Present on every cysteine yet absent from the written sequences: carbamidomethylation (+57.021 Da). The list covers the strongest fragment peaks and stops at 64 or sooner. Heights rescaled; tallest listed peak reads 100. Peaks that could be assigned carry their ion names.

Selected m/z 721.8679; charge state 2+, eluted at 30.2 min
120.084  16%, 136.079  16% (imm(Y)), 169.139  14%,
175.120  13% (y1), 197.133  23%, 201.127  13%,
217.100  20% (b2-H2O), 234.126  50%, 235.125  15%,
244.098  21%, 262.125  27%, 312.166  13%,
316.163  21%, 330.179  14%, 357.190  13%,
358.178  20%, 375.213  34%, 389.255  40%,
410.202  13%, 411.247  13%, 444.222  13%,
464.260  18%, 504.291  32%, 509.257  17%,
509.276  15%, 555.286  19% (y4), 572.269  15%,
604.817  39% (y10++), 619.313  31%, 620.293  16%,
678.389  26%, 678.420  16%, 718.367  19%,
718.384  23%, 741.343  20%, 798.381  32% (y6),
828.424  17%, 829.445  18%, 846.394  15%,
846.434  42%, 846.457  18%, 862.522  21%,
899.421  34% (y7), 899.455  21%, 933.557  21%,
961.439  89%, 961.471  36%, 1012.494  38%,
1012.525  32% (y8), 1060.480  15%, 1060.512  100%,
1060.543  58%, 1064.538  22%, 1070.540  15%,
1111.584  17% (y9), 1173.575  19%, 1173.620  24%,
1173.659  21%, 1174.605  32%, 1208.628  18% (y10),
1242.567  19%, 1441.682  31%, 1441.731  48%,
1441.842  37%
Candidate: YAPVLTGWWGHR (confidence 90%)
Modified residues: none | Chemical formula: C70H95N19O15 | Matched intensity: 15% | Source protein: Kynureninase (TASK_LOCUS10252, A0A0R3WHA8) | Stretches of unproven order: Y1-A2, G7-W8, W9-H11

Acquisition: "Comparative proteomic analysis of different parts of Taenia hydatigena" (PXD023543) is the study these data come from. Source organism: Taenia hydatigena. Cleaved with trypsin. The measurements were made on TripleTOF 5600.